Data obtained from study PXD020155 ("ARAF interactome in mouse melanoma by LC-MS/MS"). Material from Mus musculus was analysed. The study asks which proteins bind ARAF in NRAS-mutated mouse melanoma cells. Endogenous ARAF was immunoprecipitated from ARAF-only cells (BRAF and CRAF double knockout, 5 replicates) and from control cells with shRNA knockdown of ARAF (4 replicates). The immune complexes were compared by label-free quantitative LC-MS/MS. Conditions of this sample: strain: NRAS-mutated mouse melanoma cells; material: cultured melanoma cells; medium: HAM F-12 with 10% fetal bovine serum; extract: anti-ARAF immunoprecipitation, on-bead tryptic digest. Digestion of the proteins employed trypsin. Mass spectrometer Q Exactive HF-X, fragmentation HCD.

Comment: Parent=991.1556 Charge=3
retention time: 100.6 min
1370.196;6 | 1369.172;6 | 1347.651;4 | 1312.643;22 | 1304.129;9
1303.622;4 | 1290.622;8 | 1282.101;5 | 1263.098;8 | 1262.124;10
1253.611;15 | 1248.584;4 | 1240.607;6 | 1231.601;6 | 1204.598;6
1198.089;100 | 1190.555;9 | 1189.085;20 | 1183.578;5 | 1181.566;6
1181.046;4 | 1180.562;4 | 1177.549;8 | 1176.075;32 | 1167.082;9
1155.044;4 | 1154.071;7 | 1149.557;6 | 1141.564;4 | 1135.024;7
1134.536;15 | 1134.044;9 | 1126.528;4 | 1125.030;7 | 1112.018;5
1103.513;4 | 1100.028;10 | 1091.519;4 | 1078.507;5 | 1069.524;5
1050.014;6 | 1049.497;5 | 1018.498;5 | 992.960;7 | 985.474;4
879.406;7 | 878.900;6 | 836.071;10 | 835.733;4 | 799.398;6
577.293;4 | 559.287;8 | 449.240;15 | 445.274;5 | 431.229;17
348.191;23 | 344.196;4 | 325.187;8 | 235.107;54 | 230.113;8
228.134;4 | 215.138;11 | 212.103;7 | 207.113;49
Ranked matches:
  SFLTQPVTLLDIYTHWQQTSELGQK plus a calcium ion in place of two protons (+37.947 Da), site not determined - 90%
Protein match: Treacle protein (Tcof1, O08784) | Neutral mass: 2970.445 Da
Peak labels: a2 (207.113), int TQ-H2O (212.103), int LT (215.138), int TQ (230.113), b2 (235.107), int QPV (325.187), b3 (348.191), b4-H2O (431.229), y4 (445.274), b4 (449.240), b5-H2O (559.287), b5 (577.293), precursor-NH3(3+) (985.474), y16(2+) (992.960), y9 (1018.498), y17(2+) (1049.497), y18-NH3(2+) (1091.519), y18(2+) (1100.028), y19(2+) (1149.557), y20-H2O(2+) (1189.085), b20-H2O(2+) (1190.555), y20(2+) (1198.089), y10 (1204.598), b11 (1253.611), y21(2+) (1262.124), y22-H2O(2+) (1303.622), y22-NH3(2+) (1304.129), y22(2+) (1312.643), y23(2+) (1369.172)